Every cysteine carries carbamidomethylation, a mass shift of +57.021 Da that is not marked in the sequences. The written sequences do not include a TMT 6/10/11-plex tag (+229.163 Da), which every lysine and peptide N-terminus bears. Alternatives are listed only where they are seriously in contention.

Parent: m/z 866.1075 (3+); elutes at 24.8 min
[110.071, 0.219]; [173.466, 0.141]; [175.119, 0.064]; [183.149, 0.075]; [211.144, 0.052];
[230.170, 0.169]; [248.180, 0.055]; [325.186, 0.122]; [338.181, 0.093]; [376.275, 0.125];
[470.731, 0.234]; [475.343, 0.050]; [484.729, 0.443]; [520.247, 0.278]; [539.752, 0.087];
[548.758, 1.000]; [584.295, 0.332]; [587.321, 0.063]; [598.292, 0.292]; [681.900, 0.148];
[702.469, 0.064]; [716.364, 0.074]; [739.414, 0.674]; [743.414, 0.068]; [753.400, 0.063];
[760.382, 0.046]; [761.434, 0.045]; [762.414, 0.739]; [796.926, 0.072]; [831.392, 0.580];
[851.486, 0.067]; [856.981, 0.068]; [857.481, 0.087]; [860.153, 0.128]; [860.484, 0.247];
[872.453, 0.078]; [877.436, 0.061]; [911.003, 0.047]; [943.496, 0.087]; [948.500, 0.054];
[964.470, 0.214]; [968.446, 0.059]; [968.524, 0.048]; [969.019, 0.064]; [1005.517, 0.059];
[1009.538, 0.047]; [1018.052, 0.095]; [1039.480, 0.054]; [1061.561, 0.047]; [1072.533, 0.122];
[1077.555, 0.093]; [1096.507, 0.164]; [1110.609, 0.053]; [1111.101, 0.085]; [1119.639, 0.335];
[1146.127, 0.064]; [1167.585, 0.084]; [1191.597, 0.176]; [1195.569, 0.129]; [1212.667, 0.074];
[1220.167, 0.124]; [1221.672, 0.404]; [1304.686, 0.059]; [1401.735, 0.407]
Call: DLEEDHAGVPLNISDPVVQ(+0.98)YR, probability 95%
PTMs: deamidation on Q19 | Molecular formula: C111[13C]4H179N28[15N]O39 | Error: -0.5 ppm | Matched intensity: 56% | Bonds covered: 15 of 20 | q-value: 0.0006
Fragment matches:
110.071 → immonium H
175.119 → y1
183.149 → int PL-CO
211.144 → int PL
230.170 → whole tag
325.186 → int PLN
338.181 → y2
484.729 → b6++
520.247 → b7++
539.752 → b8-H2O++
548.758 → b8++
587.321 → b3
598.292 → b9++
716.364 → b4
760.382 → b12++
762.414 → y6
831.392 → b5
877.436 → y7
964.470 → y8
968.446 → b6
1039.480 → b7
1077.555 → y9
1096.507 → b8
1167.585 → a9
1191.597 → y10
1195.569 → b9
1304.686 → y11
1401.735 → y12

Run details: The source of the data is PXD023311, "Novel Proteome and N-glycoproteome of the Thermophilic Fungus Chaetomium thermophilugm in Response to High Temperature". The origin of the sample is Thermochaetoides thermophila. The sample: strain: CGMCC 3.17990; material: mycelium; medium: CCM medium; time: 3 days growth; temperature: 30, 50 and 55 °C mixed in one TMT set; fraction: 2. Protein cleavage by trypsin. MS2 spectra: HCD, acquired on Q Exactive Plus.